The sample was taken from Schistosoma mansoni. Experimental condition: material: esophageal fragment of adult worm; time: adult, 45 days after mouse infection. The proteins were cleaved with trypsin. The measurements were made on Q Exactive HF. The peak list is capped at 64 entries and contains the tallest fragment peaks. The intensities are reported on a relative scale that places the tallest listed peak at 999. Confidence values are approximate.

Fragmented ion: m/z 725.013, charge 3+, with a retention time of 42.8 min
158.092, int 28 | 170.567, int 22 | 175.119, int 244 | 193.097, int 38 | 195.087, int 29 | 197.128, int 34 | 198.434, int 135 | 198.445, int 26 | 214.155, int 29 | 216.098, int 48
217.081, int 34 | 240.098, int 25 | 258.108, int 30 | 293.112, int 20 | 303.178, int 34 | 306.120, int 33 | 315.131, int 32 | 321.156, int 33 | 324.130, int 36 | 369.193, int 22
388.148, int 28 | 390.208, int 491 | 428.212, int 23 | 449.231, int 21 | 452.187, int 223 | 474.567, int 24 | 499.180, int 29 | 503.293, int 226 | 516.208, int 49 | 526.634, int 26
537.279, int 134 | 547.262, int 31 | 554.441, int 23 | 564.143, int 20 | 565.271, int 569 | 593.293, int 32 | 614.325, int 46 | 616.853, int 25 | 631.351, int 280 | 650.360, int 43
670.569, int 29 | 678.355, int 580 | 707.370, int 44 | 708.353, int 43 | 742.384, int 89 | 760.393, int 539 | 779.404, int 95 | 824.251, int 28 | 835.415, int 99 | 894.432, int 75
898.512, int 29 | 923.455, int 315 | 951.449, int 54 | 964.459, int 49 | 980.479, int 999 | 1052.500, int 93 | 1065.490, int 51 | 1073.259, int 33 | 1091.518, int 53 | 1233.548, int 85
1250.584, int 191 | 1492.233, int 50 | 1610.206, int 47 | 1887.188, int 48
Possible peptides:
  HGEQLITDGNQGYEQISQR - very high
PTMs: none
Share of listed intensity explained: 83%
Backbone bonds with an ion: 17 of 18
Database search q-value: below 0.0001
From protein: Spectrin beta chain (A0A3Q0KNV9)
Protein positions: 704-722
Protein's organism: Schistosoma mansoni
Order not shown by the fragments: H1-G2
Peak annotations:
158.092, int 28 "y1-NH3" | 170.567, int 22 "unknown" | 175.119, int 244 "y1" | 193.097, int 38 "unknown" | 195.087, int 29 "b2" | 197.128, int 34 "unknown" | 198.434, int 135 "unknown" | 198.445, int 26 "unknown" | 214.155, int 29 "unknown" | 216.098, int 48 "internal SQ"
217.081, int 34 "internal TD" | 240.098, int 25 "internal EQ-H2O" | 258.108, int 30 "internal EQ" | 293.112, int 20 "internal YE" | 303.178, int 34 "y2" | 306.120, int 33 "b3-H2O" | 315.131, int 32 "internal GEQ" | 321.156, int 33 "unknown" | 324.130, int 36 "b3" | 369.193, int 22 "unknown"
388.148, int 28 "internal TDGN" | 390.208, int 491 "y3" | 428.212, int 23 "internal GEQL" | 449.231, int 21 "unknown" | 452.187, int 223 "b4" | 474.567, int 24 "unknown" | 499.180, int 29 "unknown" | 503.293, int 226 "y4" | 516.208, int 49 "unknown" | 526.634, int 26 "unknown"
537.279, int 134 "a5" | 547.262, int 31 "b5-H2O" | 554.441, int 23 "unknown" | 564.143, int 20 "unknown" | 565.271, int 569 "b5" | 593.293, int 32 "unknown" | 614.325, int 46 "y5-NH3" | 616.853, int 25 "unknown" | 631.351, int 280 "y5" | 650.360, int 43 "a6"
670.569, int 29 "unknown" | 678.355, int 580 "b6" | 707.370, int 44 "unknown" | 708.353, int 43 "unknown" | 742.384, int 89 "y6-H2O" | 760.393, int 539 "y6" | 779.404, int 95 "b7" | 824.251, int 28 "unknown" | 835.415, int 99 "unknown" | 894.432, int 75 "b8"
898.512, int 29 "unknown" | 923.455, int 315 "y7" | 951.449, int 54 "b9" | 964.459, int 49 "unknown" | 980.479, int 999 "y8" | 1052.500, int 93 "unknown" | 1065.490, int 51 "b10" | 1073.259, int 33 "unknown" | 1091.518, int 53 "y9-NH3" | 1233.548, int 85 "b12-NH3"
1250.584, int 191 "b12" | 1492.233, int 50 "unknown" | 1610.206, int 47 "unknown" | 1887.188, int 48 "unknown"